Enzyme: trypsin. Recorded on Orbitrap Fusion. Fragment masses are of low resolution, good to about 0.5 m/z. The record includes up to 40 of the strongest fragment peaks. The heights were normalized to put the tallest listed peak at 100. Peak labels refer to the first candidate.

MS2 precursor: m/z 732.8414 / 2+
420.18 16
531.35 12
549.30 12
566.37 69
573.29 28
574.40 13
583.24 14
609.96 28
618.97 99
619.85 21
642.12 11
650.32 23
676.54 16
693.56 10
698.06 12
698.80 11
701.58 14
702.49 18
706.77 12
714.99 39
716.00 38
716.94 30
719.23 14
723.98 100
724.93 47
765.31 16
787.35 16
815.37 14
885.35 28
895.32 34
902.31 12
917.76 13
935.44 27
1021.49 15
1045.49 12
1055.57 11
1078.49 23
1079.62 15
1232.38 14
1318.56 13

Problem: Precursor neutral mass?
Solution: The calculation (m/z − 1.00728) × 2 returns 1463.668 Da.

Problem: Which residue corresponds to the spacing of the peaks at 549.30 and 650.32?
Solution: Peak-to-peak difference 101.02; matches threonine (T), residue mass 101.05.

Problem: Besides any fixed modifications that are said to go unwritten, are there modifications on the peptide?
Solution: None to report.

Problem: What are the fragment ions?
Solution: 420.18 -> y3, 549.30 -> y4, 650.32 -> y5, 787.35 -> y6, 1021.49 -> y8, 1078.49 -> y9, 583.24 -> y10++, 618.97 -> y11++, 676.54 -> y12++, 815.37 -> b8, 1045.49 -> b10, 1318.56 -> b12, 609.96 -> y11-H2O++, 723.98 -> parent-H2O++, 1079.62 -> y9 M+1

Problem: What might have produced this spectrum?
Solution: IDASGSFHTEWSK
Confidence in the match: 99%

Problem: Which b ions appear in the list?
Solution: b8, b10 and b12.

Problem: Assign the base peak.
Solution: The peak at m/z 723.98 is the ion parent-H2O++, which here means the whole peptide after loss of water.

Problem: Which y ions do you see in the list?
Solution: y3, y4, y5, y6, y8, y9, y10, y11 and y12.

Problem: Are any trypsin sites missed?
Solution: It has none.